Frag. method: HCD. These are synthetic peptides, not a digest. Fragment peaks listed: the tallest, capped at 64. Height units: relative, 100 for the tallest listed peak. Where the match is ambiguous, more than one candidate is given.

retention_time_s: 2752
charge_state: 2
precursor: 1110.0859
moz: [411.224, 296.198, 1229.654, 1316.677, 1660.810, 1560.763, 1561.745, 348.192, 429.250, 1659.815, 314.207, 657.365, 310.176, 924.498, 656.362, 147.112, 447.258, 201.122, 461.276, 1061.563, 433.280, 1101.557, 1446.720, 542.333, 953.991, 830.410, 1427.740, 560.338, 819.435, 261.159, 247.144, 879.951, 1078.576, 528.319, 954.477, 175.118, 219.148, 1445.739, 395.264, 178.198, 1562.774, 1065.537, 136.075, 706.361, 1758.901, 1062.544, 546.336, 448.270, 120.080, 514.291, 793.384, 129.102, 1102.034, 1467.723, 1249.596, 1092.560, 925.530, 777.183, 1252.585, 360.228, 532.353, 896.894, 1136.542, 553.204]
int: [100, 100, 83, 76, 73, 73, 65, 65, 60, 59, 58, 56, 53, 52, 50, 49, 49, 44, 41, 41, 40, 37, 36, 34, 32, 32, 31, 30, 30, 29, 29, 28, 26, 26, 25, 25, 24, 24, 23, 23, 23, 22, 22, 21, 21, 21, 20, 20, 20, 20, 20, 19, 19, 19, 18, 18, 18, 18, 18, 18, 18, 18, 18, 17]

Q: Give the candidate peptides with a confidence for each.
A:
* ISIFVVDESPAHGETLITYK (near certain, 99%)

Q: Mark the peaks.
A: Imm-F = 120.080, y1-H2O = 129.102, Imm-Y = 136.075, y1 = 147.112, b2 = 201.122, int. FV-CO = 219.148, int. FV = 247.144, int. IF = 261.159, b3-H2O = 296.198, y2 = 310.176, b3 = 314.207, int. SIF = 348.192, int. IFV = 360.228, y3 = 411.224, a4 = 433.280, int. SIFV = 447.258, b4 = 461.276, b5-H2O = 542.333, b5 = 560.338, y15^2 = 830.410, y16^2 = 879.951, y8 = 924.498, y9 = 1061.563, p-NH3^2 = 1101.557, y11 = 1229.654, y12 = 1316.677, y13-H2O = 1427.740, y13 = 1445.739, y14 = 1560.763, y15 = 1659.815, y15 M+1 = 1660.810, y16 = 1758.901

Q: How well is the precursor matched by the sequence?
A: The calculated m/z is 1110.0834, so the error is +2.3 ppm.

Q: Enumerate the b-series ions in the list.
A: b2, b3, b4 and b5.

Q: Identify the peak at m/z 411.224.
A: At m/z 411.224 the ion is y3, which denotes the last 3 residues (TYK), charge 1+.